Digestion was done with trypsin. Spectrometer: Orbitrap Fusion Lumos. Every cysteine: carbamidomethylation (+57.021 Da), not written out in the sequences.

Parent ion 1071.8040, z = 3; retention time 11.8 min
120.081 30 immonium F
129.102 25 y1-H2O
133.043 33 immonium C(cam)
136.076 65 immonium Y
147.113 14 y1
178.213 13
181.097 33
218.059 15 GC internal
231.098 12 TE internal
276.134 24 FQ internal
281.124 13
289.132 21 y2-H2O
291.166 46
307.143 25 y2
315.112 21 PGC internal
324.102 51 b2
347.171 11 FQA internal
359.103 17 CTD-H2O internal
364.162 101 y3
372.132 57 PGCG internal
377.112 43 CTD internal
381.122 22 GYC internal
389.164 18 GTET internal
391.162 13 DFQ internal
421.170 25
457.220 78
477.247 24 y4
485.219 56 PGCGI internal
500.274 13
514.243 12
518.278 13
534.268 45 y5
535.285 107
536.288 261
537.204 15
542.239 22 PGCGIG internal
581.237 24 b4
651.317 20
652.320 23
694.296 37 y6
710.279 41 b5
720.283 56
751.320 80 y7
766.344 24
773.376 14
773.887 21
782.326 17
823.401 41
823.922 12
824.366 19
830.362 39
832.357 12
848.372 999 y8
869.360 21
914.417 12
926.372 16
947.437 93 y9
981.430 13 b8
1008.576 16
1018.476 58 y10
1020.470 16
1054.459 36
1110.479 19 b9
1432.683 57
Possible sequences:
1) YCKEELGTETLGYCTDFQAVPGCGIGCK, 99%
Formula: C136H209N35O47S4
Calculated mass: 3212.3923 Da
Mass error: -0.7 ppm
Matched intensity: 66%
Cleavages seen: 15 of 27
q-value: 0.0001
Neutral mass: 3212.390 Da